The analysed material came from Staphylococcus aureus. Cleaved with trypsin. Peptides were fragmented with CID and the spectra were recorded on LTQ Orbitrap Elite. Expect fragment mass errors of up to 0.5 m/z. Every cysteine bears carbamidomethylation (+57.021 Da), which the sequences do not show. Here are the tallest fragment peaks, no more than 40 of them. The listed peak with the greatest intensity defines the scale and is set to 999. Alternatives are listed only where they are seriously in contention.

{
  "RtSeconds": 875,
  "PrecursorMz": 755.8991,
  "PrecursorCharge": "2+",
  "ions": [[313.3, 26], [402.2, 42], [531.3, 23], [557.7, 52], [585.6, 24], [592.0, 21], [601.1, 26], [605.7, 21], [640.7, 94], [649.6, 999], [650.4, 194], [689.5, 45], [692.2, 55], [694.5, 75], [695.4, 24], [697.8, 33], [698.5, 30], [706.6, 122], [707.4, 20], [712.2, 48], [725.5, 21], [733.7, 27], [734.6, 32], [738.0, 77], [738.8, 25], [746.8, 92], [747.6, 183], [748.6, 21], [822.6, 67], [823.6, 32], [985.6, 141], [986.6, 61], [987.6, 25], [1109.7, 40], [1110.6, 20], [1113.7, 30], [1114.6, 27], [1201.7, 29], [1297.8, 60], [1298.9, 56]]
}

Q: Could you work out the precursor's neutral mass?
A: It is 1509.784 Da, since (m/z − 1.00728) × 2 gives that value.

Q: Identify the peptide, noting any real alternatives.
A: VNPSKYKYETGPK
Match confidence: 0.99

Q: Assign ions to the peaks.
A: 531.3: y5 | 694.5: y6 | 822.6: y7 | 985.6: y8 | 1113.7: y9 | 601.1: y10^2 | 1297.8: y11 | 649.6: y11^2 | 706.6: y12^2 | 689.5: b6 | 1109.7: b9 | 640.7: y11-H2O^2 | 746.8: p-H2O^2 | 695.4: y6 isotope | 823.6: y7 isotope | 986.6: y8 isotope | 1110.6: b9 isotope | 1114.6: y9 isotope | 1298.9: y11 isotope

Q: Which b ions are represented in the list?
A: b6 and b9.

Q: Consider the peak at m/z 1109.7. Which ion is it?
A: At m/z 1109.7 the ion is b9, which denotes the first 9 residues (VNPSKYKYE), charge 1+.

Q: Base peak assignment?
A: m/z 649.6 is assigned as y11^2, that is, the last 11 residues (PSKYKYETGPK), charge 2+.

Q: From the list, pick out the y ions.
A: y5, y6, y7, y8, y9, y10, y11 and y12.